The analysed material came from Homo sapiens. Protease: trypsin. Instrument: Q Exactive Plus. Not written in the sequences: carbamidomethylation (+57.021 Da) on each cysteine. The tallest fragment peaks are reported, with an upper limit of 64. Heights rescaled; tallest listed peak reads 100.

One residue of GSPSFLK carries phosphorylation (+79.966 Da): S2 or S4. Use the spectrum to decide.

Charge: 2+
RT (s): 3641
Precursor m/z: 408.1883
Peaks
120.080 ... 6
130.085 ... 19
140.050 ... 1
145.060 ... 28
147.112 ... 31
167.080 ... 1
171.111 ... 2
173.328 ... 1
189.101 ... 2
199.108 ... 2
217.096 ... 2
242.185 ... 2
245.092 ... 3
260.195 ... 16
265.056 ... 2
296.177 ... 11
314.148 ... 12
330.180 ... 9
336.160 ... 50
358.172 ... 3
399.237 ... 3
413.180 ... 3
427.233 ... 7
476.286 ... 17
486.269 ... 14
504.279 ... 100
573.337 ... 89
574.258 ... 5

S4 is the site: GSPS[Phospho]FLK. The site that agrees with b2 at 145.060, y5^2 at 336.160 and y4 at 574.258 is S4 and not S2.

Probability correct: 95%
Labelled peaks: 147.112: y1 | 260.195: y2 | 574.258: y4 | 336.160: y5^2 | 145.060: b2 | 130.085: y1-NH3 | 242.185: y2-H2O | 476.286: y4-H3PO4 | 573.337: y5-H3PO4 | 265.056: int(PS[Phospho]) | 120.080: immonium F